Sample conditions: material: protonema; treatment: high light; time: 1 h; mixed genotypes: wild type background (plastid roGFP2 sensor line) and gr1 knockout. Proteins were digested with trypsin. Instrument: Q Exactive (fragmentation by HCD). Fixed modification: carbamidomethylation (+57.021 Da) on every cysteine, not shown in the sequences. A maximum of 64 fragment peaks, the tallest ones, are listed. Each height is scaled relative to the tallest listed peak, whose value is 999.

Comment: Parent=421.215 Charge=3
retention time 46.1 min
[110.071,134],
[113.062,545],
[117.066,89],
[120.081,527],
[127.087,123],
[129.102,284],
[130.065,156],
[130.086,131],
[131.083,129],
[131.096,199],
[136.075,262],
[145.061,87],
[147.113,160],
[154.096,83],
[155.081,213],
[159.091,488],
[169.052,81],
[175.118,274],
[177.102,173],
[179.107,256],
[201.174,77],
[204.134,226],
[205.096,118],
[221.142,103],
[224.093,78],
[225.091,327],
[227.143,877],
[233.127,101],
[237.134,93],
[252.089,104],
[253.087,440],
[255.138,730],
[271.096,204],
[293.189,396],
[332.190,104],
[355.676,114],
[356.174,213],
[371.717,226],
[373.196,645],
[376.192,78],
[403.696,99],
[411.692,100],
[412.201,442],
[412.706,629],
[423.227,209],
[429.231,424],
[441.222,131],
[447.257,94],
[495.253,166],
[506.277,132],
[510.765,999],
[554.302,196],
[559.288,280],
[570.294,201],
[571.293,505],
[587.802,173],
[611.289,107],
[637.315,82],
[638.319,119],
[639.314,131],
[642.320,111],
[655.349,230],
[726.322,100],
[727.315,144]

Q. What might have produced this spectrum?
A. SGPYDRPIGGSR, probability 0.99

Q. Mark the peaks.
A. 175.118 is y1; 376.192 is y4; 371.717 is y7^2; 429.231 is y8^2; 510.765 is y9^2; 559.288 is y10^2; 373.196 is y10^3; 587.802 is y11^2; 145.061 is b2; 117.066 is a2; 136.075 is Y immonium